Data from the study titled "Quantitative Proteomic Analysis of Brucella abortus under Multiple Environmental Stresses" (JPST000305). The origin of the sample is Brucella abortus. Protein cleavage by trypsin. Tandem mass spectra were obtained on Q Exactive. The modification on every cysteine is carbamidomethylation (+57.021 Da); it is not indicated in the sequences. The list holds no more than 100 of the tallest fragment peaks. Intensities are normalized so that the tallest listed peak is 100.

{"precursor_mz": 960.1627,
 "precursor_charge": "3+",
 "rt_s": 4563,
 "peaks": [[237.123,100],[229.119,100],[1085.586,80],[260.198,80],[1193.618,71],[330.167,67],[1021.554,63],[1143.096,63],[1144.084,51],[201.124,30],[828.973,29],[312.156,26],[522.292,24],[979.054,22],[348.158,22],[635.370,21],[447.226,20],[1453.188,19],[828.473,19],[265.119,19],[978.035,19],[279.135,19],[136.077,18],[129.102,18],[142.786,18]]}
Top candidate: VETYTDGASALDGLMARPPNLAIFDIK
Confidence: probable, 90%
Alternatives: none close
Mods: none; Calculated mass: 2877.4582 Da; Mass error: +2.8 ppm; Bonds covered: 11 of 26; Organism: Brucella abortus; Neutral mass: 2877.466 Da
Identified fragments: 260.198 [y2 +IK] | 522.292 [y4 +FD] | 635.370 [y5 +I] | 828.473 [y15²⁺] | 978.035 [y18²⁺ +ALD] | 1021.554 [y19²⁺ +S] | 1085.586 [y21²⁺ +GA] | 1143.096 [y22²⁺ +D] | 1193.618 [y23²⁺ +T] | 229.119 [b2 +VE] | 330.167 [b3 +T] | 129.102 [y1-H2O] | 312.156 [b3-H2O] | 201.124 [a2] | 237.123 [internal TY-CO] | 265.119 [internal TY] | 447.226 [internal AIFD] | 136.077 [Y immonium] | 828.973 [y15²⁺ iso1]